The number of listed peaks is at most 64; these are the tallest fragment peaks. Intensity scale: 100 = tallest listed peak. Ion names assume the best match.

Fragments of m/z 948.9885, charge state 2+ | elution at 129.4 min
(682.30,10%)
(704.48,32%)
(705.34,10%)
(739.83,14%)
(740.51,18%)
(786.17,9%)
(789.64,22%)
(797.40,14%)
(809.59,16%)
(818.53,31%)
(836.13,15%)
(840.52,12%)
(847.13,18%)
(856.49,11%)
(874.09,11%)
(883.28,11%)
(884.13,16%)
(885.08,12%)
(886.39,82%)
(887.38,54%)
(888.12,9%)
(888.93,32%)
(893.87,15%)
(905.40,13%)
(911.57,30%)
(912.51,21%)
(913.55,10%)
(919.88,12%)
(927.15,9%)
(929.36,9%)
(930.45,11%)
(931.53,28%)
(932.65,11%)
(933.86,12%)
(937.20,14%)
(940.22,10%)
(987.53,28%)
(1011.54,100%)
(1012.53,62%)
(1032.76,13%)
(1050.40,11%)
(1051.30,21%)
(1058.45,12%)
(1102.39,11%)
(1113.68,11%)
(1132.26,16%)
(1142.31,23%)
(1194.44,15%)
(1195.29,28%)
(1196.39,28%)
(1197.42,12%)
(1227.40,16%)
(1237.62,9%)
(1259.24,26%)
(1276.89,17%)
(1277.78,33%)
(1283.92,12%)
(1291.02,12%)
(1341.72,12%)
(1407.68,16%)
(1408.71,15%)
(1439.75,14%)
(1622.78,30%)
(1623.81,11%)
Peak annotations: {"1011.54": "b(9)", "886.39": "y(8)", "1012.53": "b(9) 13C", "887.38": "y(8) 13C", "704.48": "b(13)(2+)", "1407.68": "b(13)", "1408.71": "b(13) 13C", "797.40": "b(7)", "940.22": "prec-18(2+)", "1237.62": "b(11)"}
Possible sequences:
* RLIEEGVDVPEGLAVDW: 99%
Elemental formula: C85H133N21O28
Calculated monoisotopic mass: 1895.9629 Da
Precursor error: -0.2 ppm
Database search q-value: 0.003
Taxon: Homo sapiens
Observed mass: 1895.962 Da
Cleavage: one end was not made by the enzyme

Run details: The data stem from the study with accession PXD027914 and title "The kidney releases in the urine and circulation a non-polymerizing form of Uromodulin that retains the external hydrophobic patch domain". Taxon: Homo sapiens. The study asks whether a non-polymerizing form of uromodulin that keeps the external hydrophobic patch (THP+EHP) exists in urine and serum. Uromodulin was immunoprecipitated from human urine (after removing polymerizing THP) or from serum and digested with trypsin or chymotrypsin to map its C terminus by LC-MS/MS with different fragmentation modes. Cleaved with chymotrypsin. Fragmentation: CID. Fragment tolerance: 0.5 m/z.